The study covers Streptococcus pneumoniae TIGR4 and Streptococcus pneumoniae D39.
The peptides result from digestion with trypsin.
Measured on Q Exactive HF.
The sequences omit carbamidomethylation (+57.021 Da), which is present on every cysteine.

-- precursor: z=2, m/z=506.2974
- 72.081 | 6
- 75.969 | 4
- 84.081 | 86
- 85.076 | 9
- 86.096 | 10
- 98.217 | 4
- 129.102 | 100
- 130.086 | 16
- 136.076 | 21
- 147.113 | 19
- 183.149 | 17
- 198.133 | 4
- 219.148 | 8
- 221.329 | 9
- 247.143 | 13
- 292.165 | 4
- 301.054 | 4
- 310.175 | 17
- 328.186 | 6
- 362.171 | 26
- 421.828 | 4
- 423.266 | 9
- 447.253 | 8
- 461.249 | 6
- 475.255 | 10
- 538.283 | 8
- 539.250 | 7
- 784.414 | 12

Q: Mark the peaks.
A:
* 129.102 = y(1)-H2O
* 84.081 = imm. K-NH3
* 362.171 = internal-FVD
* 136.076 = imm. Y
* 147.113 = y(1)
* 310.175 = y(2)
* 130.086 = y(1)-NH3
* 784.414 = y(6)
* 475.255 = internal-FVDL
* 86.096 = imm. L/I
* 423.266 = y(3)
* 538.283 = y(4)
* 328.186 = internal-VDL
* 72.081 = imm. V
* 292.165 = y(2)-H2O

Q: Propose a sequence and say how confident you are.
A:
1) KVFVDLYK (99%)

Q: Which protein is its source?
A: Valine--tRNA ligase (valS, Q8DQU7, Streptococcus pneumoniae), residues 158 to 165.